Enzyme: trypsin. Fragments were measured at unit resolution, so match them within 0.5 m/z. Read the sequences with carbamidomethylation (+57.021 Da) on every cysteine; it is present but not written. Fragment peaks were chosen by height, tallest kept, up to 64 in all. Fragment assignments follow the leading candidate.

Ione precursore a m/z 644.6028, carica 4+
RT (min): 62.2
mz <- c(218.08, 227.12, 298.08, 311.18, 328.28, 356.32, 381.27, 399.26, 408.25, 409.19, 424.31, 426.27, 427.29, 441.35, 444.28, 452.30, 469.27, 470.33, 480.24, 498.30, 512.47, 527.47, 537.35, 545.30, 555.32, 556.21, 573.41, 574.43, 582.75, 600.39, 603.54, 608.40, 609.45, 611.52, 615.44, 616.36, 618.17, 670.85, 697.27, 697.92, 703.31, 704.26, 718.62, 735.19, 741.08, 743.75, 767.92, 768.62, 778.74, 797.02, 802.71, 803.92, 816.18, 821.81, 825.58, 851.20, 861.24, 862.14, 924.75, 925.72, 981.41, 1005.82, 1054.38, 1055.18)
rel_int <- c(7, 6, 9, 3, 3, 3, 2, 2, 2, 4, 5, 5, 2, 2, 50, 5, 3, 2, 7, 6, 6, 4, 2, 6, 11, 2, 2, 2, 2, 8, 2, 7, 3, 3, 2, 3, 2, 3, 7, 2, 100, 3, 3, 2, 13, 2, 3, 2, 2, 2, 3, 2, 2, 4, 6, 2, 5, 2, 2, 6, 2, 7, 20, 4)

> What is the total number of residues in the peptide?
23 residues long.

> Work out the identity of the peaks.
452.30 is b5-NH3, 469.27 is b5, 615.44 is y5, 703.31 is y18(3+), 718.62 is y12(2+), 741.08 is y19(3+), 767.92 is y13(2+), 825.58 is y14(2+), 861.24 is y15(2+), 925.72 is y16(2+), 1054.38 is y18(2+)

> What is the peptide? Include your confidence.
{"LGANLPCEADVHTLILDKNQIIK": "secure, 99%"}

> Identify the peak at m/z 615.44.
m/z 615.44 is assigned as y5, that is, the last 5 residues (NQIIK), charge 1+.

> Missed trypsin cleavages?
The sequence shows 1: after K18.

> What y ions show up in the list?
y5, y12, y13, y14, y15, y16, y18 and y19.